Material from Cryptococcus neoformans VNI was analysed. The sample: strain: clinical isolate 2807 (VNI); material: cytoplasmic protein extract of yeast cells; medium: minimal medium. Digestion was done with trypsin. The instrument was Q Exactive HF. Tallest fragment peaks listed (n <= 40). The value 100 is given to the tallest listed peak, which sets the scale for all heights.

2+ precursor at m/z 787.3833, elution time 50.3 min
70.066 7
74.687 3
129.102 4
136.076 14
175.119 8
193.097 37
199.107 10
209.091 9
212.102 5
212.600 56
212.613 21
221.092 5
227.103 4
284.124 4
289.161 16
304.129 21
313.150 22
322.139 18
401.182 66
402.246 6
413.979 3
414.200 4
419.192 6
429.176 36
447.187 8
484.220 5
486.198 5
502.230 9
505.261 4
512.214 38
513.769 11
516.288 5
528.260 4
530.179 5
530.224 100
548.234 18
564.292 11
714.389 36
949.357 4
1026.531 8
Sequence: EPGYTPNTPTNLNR
Confidence: confident, 99%
Chemical formula: C67H104N20O24
Theoretical neutral mass: 1572.7532 Da
Protein match: CAP64 gene product-related (CNAG_00701, J9VMB3)
Residues: 138-151
Organism: Cryptococcus neoformans
Neutral mass: 1572.752 Da
Order taken from the database: E1-P2, P6-T8, P9-T10
Fragment assignments: y1 = 175.119, y2 = 289.161, y3 = 402.246, y4 = 516.288, y6 = 714.389, y9 = 1026.531, y9++ = 513.769, y10++ = 564.292, b2 = 227.103, b3 = 284.124, b4 = 447.187, b5 = 548.234, y9-NH3++ = 505.261, b2-H2O = 209.091, b4-H2O = 429.176, b5-H2O = 530.224, a2 = 199.107, a4 = 419.192, int. GY-CO = 193.097, int. PN = 212.102, int. GY = 221.092, int. GYT-H2O = 304.129, int. TPN = 313.150, int. GYT = 322.139, int. TPNT = 414.200, Imm-P = 70.066, Imm-Y = 136.076